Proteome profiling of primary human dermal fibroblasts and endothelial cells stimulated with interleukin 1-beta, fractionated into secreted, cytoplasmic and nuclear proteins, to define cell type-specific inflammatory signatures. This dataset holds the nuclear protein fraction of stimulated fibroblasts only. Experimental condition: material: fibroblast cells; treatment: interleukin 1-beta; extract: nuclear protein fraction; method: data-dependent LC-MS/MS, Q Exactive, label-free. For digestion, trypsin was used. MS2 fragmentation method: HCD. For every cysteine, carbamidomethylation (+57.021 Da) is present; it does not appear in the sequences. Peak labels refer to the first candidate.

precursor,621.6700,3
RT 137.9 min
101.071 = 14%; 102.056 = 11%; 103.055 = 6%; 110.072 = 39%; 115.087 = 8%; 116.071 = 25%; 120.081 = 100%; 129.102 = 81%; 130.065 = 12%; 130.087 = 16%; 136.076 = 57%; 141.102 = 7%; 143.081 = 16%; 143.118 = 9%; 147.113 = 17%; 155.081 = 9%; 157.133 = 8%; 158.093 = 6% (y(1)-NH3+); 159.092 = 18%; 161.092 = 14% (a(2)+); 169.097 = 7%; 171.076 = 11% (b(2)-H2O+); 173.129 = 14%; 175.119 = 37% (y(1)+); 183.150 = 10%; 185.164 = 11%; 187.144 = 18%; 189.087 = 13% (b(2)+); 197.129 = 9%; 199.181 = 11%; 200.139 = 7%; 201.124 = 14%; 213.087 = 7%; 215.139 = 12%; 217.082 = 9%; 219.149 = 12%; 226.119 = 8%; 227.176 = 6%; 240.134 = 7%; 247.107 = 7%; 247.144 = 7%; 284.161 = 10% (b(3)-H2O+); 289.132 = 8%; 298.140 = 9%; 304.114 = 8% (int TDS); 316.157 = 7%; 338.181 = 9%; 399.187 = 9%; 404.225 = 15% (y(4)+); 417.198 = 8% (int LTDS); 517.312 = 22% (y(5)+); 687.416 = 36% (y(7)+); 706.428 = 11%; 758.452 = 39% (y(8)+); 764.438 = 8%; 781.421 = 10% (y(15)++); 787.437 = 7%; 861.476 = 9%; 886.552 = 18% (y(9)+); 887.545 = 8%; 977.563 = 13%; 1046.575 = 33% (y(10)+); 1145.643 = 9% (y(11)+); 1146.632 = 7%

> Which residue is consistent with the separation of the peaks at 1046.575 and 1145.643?
The observed gap, 99.068, agrees with the residue mass of valine (V), 99.068.

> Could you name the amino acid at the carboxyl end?
Residue: arginine (R).

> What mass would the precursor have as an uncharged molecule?
Neutral mass = 3 × (m/z − 1.00728) = 1861.988 Da.

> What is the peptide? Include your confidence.
STLTDSLVCKAGIIASAR
Estimated confidence: very high, 98%
Competing matches: none close

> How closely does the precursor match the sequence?
The computed m/z is 621.6717; the error is therefore -2.7 ppm.